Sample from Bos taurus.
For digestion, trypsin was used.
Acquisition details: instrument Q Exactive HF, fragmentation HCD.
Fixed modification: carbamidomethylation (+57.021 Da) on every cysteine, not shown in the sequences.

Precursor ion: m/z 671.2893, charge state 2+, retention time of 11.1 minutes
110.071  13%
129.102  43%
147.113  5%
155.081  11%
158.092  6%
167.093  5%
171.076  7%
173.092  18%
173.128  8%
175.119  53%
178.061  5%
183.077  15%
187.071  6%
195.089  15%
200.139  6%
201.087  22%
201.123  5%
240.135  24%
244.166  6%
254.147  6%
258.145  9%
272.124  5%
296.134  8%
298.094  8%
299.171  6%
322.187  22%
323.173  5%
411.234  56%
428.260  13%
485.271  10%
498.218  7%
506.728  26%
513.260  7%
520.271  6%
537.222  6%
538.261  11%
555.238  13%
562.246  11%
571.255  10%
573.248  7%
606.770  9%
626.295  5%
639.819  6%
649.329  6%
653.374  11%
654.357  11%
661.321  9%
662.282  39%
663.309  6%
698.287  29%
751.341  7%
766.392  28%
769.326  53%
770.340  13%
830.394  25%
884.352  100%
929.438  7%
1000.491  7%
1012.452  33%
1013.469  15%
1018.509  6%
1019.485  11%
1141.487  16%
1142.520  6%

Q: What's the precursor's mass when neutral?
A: Take the m/z, subtract 1.00728, multiply what remains by 2, and you get 1340.564 Da.

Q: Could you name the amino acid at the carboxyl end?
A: That is arginine (R).

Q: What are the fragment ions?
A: y7 (884.352), y1 (175.119), y6 (769.326), parent-18^2 (662.282), y8 (1012.452), y5 (698.287), y8^2 (506.728), internal EK-18 (240.135), y2 (322.187), b2 (201.087), a2 (173.092), y9 (1141.487), b2-18 (183.077), b5-18 (555.238), y9-18^2 (562.246), y4 (538.261), y9^2 (571.255), internal EK (258.145), y10^2 (606.770), b5 (573.248), y8-17^2 (498.218), y1-17 (158.092), internal DA (187.071)

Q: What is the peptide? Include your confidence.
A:
#1 EAEKDACSEFR 0.99

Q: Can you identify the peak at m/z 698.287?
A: Assignment for m/z 698.287: y5, i.e. the last 5 residues (CSEFR), charge 1+.